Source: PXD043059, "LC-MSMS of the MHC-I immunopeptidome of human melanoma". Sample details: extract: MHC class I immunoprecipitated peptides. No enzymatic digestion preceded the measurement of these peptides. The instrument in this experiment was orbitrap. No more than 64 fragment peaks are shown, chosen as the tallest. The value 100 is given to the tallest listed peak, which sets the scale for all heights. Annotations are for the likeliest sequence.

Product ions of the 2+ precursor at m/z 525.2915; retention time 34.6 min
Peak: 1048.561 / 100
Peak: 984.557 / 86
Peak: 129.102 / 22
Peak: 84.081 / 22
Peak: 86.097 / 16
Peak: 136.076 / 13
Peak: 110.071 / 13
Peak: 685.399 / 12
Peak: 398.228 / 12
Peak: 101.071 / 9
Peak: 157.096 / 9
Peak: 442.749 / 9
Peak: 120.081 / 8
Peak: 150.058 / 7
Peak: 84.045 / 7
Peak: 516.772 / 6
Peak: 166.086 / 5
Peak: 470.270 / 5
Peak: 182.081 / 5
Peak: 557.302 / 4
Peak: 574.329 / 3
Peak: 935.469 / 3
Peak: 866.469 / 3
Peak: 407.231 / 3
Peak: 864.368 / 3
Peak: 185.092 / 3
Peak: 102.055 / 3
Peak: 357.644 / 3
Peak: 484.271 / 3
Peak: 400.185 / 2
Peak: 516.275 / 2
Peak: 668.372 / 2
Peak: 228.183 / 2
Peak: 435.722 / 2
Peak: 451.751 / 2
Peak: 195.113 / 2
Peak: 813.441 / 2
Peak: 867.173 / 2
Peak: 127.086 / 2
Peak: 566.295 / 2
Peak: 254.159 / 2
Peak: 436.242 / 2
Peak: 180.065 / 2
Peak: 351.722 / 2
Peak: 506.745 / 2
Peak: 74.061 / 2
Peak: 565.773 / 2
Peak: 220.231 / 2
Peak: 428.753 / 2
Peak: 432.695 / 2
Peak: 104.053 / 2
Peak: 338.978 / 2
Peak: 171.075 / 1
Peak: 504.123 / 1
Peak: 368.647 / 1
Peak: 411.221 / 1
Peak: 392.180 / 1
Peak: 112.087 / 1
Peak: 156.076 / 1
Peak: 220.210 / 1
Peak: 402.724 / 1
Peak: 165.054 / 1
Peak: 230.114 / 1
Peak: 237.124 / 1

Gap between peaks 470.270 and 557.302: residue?
gap=87.032; residue=serine (S); residue mass=87.032

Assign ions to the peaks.
mz,ion
166.086,y1 +F
237.124,y2 +A
470.270,b4
557.302,b5 +S
685.399,b6 +K
407.231,b7++ +Q
442.749,b8++ +A
668.372,b6-NH3
398.228,b7-H2O++
516.772,prec-NH3++
84.045,imm E-H2O
84.081,imm K-NH3
86.097,imm L/I
101.071,imm Q
102.055,imm E
112.087,imm R-NH3
120.081,imm F

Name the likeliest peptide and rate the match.
  RLAESKQAF | 0.98